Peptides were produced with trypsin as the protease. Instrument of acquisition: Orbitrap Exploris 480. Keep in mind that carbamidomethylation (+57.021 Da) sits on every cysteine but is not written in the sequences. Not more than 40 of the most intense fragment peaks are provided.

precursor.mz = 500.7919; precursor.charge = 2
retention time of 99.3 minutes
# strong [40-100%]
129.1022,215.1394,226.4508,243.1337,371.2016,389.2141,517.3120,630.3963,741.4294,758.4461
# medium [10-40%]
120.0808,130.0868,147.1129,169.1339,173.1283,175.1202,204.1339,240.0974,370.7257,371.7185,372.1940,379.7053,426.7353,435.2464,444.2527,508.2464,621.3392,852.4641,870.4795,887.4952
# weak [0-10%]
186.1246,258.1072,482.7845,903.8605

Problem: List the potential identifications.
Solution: {"LEQLKGQGK": "very strong, 99%"}

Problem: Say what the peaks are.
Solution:
y1-H2O: 129.1022
y1-NH3: 130.0868
y1: 147.1129
y2-H2O: 186.1246
y2: 204.1339
a2: 215.1394
EQ-H2O internal: 240.0974
b2: 243.1337
EQ internal: 258.1072
y4-H2O: 371.2016
y4-NH3: 372.1940
y4: 389.2141
y8-H2O++: 435.2464
y8++: 444.2527
y5: 517.3120
y6: 630.3963
y7-NH3: 741.4294
y7: 758.4461
y8-NH3: 870.4795
y8: 887.4952

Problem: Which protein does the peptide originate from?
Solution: Vimentin (VIM, P08670), residues 135 to 143.

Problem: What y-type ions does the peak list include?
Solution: y1, y2, y4, y5, y6, y7 and y8.

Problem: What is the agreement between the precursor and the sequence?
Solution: By calculation the m/z is 500.7929, which means an error of -2.0 ppm.

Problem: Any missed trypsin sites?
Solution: The chain stayed uncut after K5, which makes 1.